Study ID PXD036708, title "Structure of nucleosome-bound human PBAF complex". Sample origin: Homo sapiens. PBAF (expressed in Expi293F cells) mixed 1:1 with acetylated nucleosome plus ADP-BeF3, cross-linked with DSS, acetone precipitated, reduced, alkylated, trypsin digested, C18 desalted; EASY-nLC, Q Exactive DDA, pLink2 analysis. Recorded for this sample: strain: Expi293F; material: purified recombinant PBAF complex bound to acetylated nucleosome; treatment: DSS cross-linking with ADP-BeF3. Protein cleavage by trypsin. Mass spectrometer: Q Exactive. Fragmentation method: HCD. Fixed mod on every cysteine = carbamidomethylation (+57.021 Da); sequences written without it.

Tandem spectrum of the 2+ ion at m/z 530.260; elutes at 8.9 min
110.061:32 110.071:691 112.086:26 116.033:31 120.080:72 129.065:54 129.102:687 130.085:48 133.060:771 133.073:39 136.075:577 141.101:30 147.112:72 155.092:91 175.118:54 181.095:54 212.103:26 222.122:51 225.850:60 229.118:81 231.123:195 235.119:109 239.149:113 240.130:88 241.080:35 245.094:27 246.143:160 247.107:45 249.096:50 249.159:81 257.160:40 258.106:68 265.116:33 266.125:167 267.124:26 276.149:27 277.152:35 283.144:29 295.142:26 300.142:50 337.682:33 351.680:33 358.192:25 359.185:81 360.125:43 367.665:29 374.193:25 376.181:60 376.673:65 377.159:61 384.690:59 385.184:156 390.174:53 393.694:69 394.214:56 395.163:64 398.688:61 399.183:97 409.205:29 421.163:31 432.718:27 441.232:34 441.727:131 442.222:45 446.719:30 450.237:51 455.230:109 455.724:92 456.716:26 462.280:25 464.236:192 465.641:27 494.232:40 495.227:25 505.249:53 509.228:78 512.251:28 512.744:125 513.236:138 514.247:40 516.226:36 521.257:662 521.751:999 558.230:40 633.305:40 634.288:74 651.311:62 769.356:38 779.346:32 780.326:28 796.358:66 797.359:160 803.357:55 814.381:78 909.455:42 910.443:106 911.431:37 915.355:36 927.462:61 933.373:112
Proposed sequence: QKHQEYLN, high, 95%
Molecular formula: C46H70N14O15 | Matched intensity: 60% | Measured neutral mass: 1058.505 Da | Order not fixed by the main ion series: Q1-K2, Q4-E5
Matched peaks:
imm(H) 110.071
y_1-NH3 116.033
y_1 133.060
imm(Y) 136.075
y_2-NH3 229.118
b_2-H2O 239.149
b_2-NH3 240.130
y_2 246.143
int. YL-CO 249.159
b_2 257.160
int. QE 258.106
int. HQ 266.125
int. YL 277.152
b_3 394.214
int. HQE 395.163
b_6-H2O²⁺ 398.688
b_6-NH3²⁺ 399.183
y_3 409.205
b_7-H2O²⁺ 455.230
b_7-NH3²⁺ 455.724
b_7²⁺ 464.236
b_4-NH3 505.249
precursor-H2O²⁺ 521.257
precursor-NH3²⁺ 521.751
int. HQEY 558.230
b_5-H2O 633.305
b_5-NH3 634.288
b_5 651.311
b_6-H2O 796.358
b_6-NH3 797.359
y_6 803.357
b_6 814.381
b_7-H2O 909.455
b_7-NH3 910.443
b_7 927.462